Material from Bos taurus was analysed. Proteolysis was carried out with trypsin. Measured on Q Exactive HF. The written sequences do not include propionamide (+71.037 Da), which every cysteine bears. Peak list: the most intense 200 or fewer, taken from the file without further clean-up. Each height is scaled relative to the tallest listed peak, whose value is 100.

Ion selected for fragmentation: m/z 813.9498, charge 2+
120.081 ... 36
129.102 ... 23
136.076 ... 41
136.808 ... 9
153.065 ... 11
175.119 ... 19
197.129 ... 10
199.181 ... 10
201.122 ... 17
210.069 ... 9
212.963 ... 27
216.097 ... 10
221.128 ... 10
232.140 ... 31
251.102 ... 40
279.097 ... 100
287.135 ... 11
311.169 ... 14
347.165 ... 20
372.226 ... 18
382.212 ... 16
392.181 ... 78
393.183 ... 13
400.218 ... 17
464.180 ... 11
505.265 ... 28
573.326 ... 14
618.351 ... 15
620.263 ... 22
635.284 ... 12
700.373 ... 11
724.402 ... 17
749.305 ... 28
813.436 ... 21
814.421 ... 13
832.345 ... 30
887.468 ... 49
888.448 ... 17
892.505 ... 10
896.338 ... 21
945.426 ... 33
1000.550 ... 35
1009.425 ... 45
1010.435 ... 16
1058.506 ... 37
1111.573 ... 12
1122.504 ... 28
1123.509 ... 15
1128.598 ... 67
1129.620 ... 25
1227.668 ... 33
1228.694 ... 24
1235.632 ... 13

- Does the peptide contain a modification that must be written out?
  No, none.

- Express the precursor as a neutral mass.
  1625.885 Da = 2 × (m/z − 1.00728).

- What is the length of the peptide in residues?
  It contains 15 residues.

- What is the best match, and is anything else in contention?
  AGASLVQLYTALTYR (0.99)

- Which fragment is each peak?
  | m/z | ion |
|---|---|
| 175.119 | y1 |
| 724.402 | y6 |
| 887.468 | y7 |
| 1000.550 | y8 |
| 1128.598 | y9 |
| 1227.668 | y10 |
| 287.135 | b4 |
| 400.218 | b5 |
| 1111.573 | y9-NH3 |
| 382.212 | b5-H2O |
| 372.226 | a5 |
| 216.097 | internal GAS |
| 136.076 | Y immonium |

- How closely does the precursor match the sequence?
  Expected m/z 813.9461; deviation +4.5 ppm.

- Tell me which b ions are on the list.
  b4 and b5.

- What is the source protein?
  Dihydroorotate dehydrogenase (quinone), mitochondrial (DHODH, Q5E9W3), residues 347 to 361.

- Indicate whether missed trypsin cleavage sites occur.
  No, none.